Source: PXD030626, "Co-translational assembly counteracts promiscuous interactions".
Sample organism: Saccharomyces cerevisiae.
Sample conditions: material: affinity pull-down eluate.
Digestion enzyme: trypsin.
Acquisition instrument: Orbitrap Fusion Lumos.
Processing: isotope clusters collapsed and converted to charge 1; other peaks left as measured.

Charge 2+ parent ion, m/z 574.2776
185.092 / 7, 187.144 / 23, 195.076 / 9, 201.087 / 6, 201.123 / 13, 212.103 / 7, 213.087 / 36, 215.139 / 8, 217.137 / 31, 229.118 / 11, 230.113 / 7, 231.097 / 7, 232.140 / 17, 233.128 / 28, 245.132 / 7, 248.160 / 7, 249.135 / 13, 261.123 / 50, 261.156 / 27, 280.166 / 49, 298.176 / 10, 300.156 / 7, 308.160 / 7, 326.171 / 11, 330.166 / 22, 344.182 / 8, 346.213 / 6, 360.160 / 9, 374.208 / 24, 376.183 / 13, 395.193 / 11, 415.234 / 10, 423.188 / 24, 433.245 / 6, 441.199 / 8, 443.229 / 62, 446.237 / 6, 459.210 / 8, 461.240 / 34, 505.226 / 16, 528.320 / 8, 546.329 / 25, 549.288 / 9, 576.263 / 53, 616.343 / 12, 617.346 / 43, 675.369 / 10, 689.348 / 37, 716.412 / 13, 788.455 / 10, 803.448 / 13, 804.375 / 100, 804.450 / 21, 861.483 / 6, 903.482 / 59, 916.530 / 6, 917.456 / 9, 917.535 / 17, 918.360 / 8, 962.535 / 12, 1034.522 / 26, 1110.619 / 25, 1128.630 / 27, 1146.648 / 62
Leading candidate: [Acetyl]-STLDIAEDNK (very high, 99%)
Modifications: acetylation on the N-terminus; Chemical formula: C47H78N12O21; Theoretical neutral mass: 1146.5404 Da; Bond coverage: 7 of 9; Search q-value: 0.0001; Source protein: Transcriptional regulatory protein UME1 (UME1, Q03010); Protein positions: 2-11; Species: Saccharomyces cerevisiae; Precursor neutral mass: 1146.541 Da
Labelled peaks: b2-H2O at 213.09, b2 at 231.10, y2 at 261.16, internal-DIA at 300.16, b3-H2O at 326.17, internal-TLD at 330.17, b3 at 344.18, y3 at 376.18, b4-H2O at 441.20, b4 at 459.21, y4 at 505.23, y5 at 576.26, y6 at 689.35, y7 at 804.38, y8 at 917.46